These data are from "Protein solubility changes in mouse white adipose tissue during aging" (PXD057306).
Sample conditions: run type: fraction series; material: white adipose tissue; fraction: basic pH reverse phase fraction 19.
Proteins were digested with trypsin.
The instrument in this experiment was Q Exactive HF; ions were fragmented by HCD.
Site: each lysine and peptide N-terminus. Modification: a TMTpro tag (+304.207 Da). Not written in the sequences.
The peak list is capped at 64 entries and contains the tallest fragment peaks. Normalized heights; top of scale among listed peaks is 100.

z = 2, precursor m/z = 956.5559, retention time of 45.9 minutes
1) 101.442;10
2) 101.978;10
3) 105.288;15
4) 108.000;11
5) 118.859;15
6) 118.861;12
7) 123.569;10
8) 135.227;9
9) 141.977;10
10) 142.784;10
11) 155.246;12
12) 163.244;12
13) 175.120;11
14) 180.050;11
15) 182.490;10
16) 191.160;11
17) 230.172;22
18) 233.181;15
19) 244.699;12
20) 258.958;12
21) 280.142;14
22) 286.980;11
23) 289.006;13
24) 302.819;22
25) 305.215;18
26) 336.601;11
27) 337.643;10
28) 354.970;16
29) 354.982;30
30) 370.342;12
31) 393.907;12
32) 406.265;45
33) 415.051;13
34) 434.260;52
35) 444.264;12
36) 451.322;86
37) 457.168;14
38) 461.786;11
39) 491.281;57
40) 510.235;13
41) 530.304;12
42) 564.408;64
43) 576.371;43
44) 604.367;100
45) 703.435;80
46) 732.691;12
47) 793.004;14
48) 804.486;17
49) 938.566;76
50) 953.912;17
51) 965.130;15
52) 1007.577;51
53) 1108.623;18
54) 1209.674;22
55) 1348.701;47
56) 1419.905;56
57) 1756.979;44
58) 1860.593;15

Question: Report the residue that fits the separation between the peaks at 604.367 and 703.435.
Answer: The gap amounts to 99.068; the matching residue is valine (V) at residue mass 99.068.

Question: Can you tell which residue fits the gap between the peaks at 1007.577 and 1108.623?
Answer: The spacing of 101.046 matches threonine (T), whose residue mass is 101.048.

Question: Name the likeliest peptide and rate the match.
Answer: EGIVTTAEQDIK
Confidence in the match: confident
Close rivals: nothing close

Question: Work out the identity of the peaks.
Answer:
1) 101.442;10 none
2) 101.978;10 none
3) 105.288;15 none
4) 108.000;11 none
5) 118.859;15 none
6) 118.861;12 none
7) 123.569;10 none
8) 135.227;9 none
9) 141.977;10 none
10) 142.784;10 none
11) 155.246;12 none
12) 163.244;12 none
13) 175.120;11 none
14) 180.050;11 none
15) 182.490;10 none
16) 191.160;11 none
17) 230.172;22 none
18) 233.181;15 none
19) 244.699;12 none
20) 258.958;12 none
21) 280.142;14 none
22) 286.980;11 none
23) 289.006;13 none
24) 302.819;22 none
25) 305.215;18 whole tag
26) 336.601;11 none
27) 337.643;10 none
28) 354.970;16 none
29) 354.982;30 none
30) 370.342;12 none
31) 393.907;12 none
32) 406.265;45 a1
33) 415.051;13 none
34) 434.260;52 b1
35) 444.264;12 none
36) 451.322;86 y1
37) 457.168;14 none
38) 461.786;11 none
39) 491.281;57 b2
40) 510.235;13 none
41) 530.304;12 none
42) 564.408;64 y2
43) 576.371;43 a3
44) 604.367;100 b3
45) 703.435;80 b4
46) 732.691;12 none
47) 793.004;14 none
48) 804.486;17 b5
49) 938.566;76 none
50) 953.912;17 none
51) 965.130;15 none
52) 1007.577;51 y6
53) 1108.623;18 y7
54) 1209.674;22 y8
55) 1348.701;47 b10
56) 1419.905;56 none
57) 1756.979;44 none
58) 1860.593;15 none

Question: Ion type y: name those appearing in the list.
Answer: y1, y2, y6, y7 and y8.

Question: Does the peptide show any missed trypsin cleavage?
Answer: Zero missed sites.

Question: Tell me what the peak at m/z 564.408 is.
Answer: The signal at m/z 564.408 is annotated y2: the last 2 residues (IK), charge 1+.

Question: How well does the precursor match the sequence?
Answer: The computed m/z is 956.5478; the error is therefore +8.5 ppm.